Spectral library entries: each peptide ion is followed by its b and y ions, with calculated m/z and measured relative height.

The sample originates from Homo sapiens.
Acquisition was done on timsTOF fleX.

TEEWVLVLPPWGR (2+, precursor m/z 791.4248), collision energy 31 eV
m/z 515.27, intensità 100 = y4
m/z 612.33, intensità 85 = y5
m/z 725.41, intensità 67 = y6
m/z 758.37, intensità 18 = b6
m/z 824.48, intensità 21 = y7
m/z 937.56, intensità 21 = y8
m/z 970.52, intensità 36 = b8
m/z 1036.63, intensità 34 = y9

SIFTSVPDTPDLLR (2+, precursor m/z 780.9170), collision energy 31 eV
m/z 348.19, intensità 19 = b3
m/z 449.24, intensità 25 = b4
m/z 536.27, intensità 23 = b5
m/z 613.37, intensità 23 = y5
m/z 635.34, intensità 23 = b6
m/z 714.41, intensità 22 = y6
m/z 829.44, intensità 13 = y7
m/z 926.49, intensità 100 = y8
m/z 948.47, intensità 11 = b9
m/z 1025.56, intensità 22 = y9
m/z 1112.59, intensità 16 = y10
m/z 1213.64, intensità 18 = y11

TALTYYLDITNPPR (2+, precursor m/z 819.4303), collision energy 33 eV
m/z 272.17, intensità 42 = y2
m/z 286.18, intensità 40 = b3
m/z 369.22, intensità 100 = y3
m/z 387.22, intensità 41 = b4
m/z 483.27, intensità 33 = y4
m/z 550.29, intensità 60 = b5
m/z 584.32, intensità 60 = y5
m/z 697.40, intensità 33 = y6
m/z 713.35, intensità 48 = b6
m/z 812.43, intensità 55 = y7
m/z 826.43, intensità 22 = b7
m/z 925.51, intensità 56 = y8
m/z 941.46, intensità 19 = b8
m/z 1054.55, intensità 10 = b9
m/z 1088.57, intensità 43 = y9
m/z 1155.59, intensità 19 = b10
m/z 1251.64, intensità 29 = y10
m/z 1269.64, intensità 21 = b11
m/z 1352.68, intensità 16 = y11

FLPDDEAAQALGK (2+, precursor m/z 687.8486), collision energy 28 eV
m/z 388.26, intensità 40 = y4
m/z 658.39, intensità 43 = y7
m/z 787.43, intensità 78 = y8
m/z 788.35, intensità 59 = b7
m/z 859.38, intensità 100 = b8
m/z 902.46, intensità 21 = y9
m/z 987.44, intensità 60 = b9
m/z 1017.48, intensità 21 = y10
m/z 1114.54, intensità 80 = y11